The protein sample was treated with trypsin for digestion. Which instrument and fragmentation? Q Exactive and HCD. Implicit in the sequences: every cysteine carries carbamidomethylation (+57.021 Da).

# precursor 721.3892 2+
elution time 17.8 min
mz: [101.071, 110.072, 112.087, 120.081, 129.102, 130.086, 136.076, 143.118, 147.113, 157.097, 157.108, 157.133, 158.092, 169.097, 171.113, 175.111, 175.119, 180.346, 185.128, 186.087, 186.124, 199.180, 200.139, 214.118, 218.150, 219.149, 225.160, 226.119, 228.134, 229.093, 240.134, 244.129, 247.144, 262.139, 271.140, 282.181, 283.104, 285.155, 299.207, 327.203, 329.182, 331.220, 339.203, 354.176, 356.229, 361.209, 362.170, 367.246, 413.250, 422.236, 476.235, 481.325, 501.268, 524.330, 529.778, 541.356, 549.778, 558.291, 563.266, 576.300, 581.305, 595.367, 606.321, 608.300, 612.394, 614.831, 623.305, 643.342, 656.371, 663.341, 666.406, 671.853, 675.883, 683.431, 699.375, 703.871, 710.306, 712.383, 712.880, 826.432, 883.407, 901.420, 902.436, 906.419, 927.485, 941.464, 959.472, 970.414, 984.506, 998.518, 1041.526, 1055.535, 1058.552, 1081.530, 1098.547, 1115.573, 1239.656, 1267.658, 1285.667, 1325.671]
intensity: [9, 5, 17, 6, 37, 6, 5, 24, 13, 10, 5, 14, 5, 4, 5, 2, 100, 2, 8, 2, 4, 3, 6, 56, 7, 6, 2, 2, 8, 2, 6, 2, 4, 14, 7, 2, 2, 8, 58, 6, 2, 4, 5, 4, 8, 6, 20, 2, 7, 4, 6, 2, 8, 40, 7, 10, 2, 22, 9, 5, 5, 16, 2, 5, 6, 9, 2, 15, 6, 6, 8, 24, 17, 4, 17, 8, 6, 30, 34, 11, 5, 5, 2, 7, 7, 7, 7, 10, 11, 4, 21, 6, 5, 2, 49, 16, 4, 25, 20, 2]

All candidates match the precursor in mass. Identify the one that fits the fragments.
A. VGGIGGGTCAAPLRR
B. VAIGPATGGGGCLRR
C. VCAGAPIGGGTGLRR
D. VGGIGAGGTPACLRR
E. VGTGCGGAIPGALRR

Option A.

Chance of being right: 99%
Marked peaks: 175.12: y1; 299.21: a4; 214.12: b3; 1098.55: y11-NH3; 524.33: y4-NH3; 129.10: a2; 712.88: p-NH3^2+; 712.38: p-H2O^2+; 1267.66: b14; 143.12: int(GI-CO); 671.85: y14^2+; 558.29: y11^2+; 1041.53: y10-NH3; 112.09: immonium R-NH3; 595.37: y5-NH3; 1115.57: y11; 643.34: y13^2+; 826.43: y7-NH3; 984.51: y9-NH3; 541.36: y4; 157.10: b2; 614.83: y12^2+; 285.16: int(GGIG); 501.27: y9^2+; 228.13: int(GGI); 666.41: y6-NH3; 927.49: y8-NH3; 529.78: y10^2+; 612.39: y5; 663.34: y14-NH3^2+; 327.20: b4; 240.13: int(AAP); 171.11: int(GI); 157.11: y1-H2O; 158.09: y1-NH3; 581.31: b8-H2O; 901.42: b11; 1058.55: y10; 883.41: b11-H2O; 331.22: y2; 169.10: int(AP); 422.24: y7^2+; 683.43: y6; 1239.66: a14; 186.12: a3; 1325.67: y14-NH3; 549.78: y11-NH3^2+; 282.18: int(APL); 367.25: int(PLR); 606.32: y12-NH3^2+